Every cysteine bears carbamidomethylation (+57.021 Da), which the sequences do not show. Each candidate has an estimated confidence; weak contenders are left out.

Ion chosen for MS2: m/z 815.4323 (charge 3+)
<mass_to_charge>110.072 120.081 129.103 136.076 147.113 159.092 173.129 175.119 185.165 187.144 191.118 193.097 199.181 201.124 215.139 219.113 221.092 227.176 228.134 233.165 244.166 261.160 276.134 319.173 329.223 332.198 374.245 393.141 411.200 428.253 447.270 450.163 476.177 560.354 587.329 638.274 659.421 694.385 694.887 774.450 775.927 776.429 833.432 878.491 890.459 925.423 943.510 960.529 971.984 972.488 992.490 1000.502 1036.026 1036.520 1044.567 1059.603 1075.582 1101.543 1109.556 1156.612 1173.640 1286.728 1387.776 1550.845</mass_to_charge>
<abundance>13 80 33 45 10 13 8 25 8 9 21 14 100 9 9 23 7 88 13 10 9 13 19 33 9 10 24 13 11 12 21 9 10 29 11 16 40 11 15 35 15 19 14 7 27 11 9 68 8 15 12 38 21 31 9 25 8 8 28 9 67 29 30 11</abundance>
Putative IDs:
1. LLFAGYNDYTINVWDVLKGSR [99%]
Elemental formula: C114H170N28O32; Theoretical neutral mass: 2443.2536 Da; Explained intensity: 86%; Cleavages seen: 18 of 20; Species: Homo sapiens; Neutral mass: 2443.275 Da
Assignments: a2 at 199.181; b2 at 227.176; imm F at 120.081; y8 at 960.529; y10 at 1173.640; imm Y at 136.076; y6 at 659.421; y17++ at 1000.502; y7 at 774.450; y3 at 319.173; y18++ iso1 at 1036.520; y12 at 1387.776; y11 at 1286.728; y5 at 560.354; y19++ at 1109.556; y15++ at 890.459; y1 at 175.119; y9 at 1059.603; b3 at 374.245; int FA at 219.113; y18++ at 1036.026; y4 at 447.270; int FA-CO at 191.118; y13++ iso1 at 776.429; int FAG at 276.134; y12++ iso1 at 694.887; y13++ at 775.927; y16++ iso1 at 972.488; int GY-CO at 193.097; y14++ at 833.432; imm W at 159.092; int LF at 261.160; int IN at 228.134; int YND at 393.141; int TINV at 428.253; y12++ at 694.385; y10++ at 587.329; y13 at 1550.845; int LF-CO at 233.165; int LFA at 332.198; y8-NH3 at 943.510; int GYND at 450.163; int TI at 215.139; y10-NH3 at 1156.612; int TI-CO at 187.144; y16++ at 971.984; int GY at 221.092

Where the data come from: Sampled organism(s): Homo sapiens. Enzyme used for proteolysis: trypsin. Spectra were acquired by HCD fragmentation.